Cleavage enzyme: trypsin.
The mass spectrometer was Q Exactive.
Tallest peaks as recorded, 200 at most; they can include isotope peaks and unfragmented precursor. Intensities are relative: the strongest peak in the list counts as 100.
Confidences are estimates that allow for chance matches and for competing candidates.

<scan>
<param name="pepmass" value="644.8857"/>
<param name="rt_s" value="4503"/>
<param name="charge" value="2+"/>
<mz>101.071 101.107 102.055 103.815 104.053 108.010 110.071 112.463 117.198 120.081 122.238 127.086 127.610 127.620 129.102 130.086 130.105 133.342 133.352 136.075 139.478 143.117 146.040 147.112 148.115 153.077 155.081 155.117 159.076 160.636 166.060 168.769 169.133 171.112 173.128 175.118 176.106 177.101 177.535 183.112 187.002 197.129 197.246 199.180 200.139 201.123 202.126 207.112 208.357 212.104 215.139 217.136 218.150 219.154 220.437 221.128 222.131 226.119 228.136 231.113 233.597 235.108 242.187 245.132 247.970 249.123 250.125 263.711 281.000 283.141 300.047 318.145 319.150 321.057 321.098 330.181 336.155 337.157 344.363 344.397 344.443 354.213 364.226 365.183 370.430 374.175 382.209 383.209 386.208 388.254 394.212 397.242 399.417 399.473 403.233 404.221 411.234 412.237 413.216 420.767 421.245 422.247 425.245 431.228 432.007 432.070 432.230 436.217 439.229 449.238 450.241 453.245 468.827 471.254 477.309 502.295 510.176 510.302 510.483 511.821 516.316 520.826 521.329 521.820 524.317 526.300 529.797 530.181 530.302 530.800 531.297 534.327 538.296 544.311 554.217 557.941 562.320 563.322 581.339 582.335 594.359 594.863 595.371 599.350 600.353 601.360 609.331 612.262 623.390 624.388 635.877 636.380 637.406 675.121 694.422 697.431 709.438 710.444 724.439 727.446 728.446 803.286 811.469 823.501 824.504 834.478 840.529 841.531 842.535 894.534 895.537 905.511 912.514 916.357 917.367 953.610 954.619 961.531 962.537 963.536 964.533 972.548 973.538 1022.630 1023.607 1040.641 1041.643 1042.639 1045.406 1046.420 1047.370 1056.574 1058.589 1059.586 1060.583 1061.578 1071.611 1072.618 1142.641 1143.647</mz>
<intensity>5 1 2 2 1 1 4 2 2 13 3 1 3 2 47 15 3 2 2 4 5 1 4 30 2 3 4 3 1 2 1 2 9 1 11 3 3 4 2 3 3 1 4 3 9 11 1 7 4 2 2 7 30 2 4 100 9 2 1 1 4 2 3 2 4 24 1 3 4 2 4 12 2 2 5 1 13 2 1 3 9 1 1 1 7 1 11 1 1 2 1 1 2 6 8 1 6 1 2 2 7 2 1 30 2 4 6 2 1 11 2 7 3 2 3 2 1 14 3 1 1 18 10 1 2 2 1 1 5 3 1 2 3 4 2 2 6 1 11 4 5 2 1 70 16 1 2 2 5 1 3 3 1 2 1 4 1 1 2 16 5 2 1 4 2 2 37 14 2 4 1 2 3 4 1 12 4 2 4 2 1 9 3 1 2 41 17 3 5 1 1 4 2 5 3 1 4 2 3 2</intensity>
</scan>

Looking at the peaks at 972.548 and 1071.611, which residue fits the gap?
It works out to 99.063, which fits valine (V) (residue mass 99.068).

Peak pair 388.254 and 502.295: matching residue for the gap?
The gap is 114.041, which matches asparagine (N), residue mass 114.043.

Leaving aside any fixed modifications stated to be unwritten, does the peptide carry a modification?
No modifications to list.

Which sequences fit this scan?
{"TFSIIKPNAVAK": 0.99}

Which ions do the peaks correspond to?
  101.107 immonium K
  120.081 immonium F
  129.102 y1-18
  130.086 y1-17
  130.105 y1-18 iso1
  143.117 internal-AV-28
  147.112 y1
  148.115 y1 iso1
  171.112 internal-AV
  200.139 y2-18
  201.123 y2-17
  202.126 y2-17 iso1
  207.112 internal-FS-28
  212.104 internal-PN
  218.150 y2
  219.154 y2 iso1
  221.128 a2
  222.131 a2 iso1
  231.113 b2-18
  235.108 internal-FS
  242.187 internal-IK
  249.123 b2
  250.125 b2 iso1
  283.141 internal-PNA
  318.145 b3-18
  319.150 b3-18 iso1
  336.155 b3
  337.157 b3 iso1
  364.226 y7(2+)
  382.209 internal-PNAV
  383.209 internal-PNAV iso1
  388.254 y4
  411.234 internal-KPNA
  412.237 internal-KPNA iso1
  420.767 y8(2+)
  421.245 a4
  422.247 a4 iso1
  431.228 b4-18
  432.230 b4-18 iso1
  449.238 b4
  450.241 b4 iso1
  453.245 internal-PNAVA
  477.309 y9(2+)
  502.295 y5
  511.821 y10-18(2+)
  520.826 y10(2+)
  521.329 y10(2+) iso1
  534.327 a5
  544.311 b5-18
  562.320 b5
  563.322 b5 iso1
  594.359 y11(2+)
  594.863 y11(2+) iso1
  599.350 y6
  600.353 y6 iso1
  601.360 y6 iso2
  635.877 parent-18(2+)
  636.380 parent-18(2+) iso1
  727.446 y7
  728.446 y7 iso1
  823.501 y8-17
  824.504 y8-17 iso1
  840.529 y8
  841.531 y8 iso1
  842.535 y8 iso2
  953.610 y9
  954.619 y9 iso1
  972.548 b9
  1022.630 y10-18
  1023.607 y10-17
  1040.641 y10
  1041.643 y10 iso1
  1042.639 y10 iso2
  1071.611 b10
  1072.618 b10 iso1
  1142.641 b11
  1143.647 b11 iso1

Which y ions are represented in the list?
y1, y2, y4, y5, y6, y7, y8, y9, y10 and y11.

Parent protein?
Nucleoside diphosphate kinase (ndk, P0A764, Escherichia coli), residues 6 to 17.

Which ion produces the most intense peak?
It is a2 at m/z 221.128: the first 2 residues (TF), charge 1+, minus CO.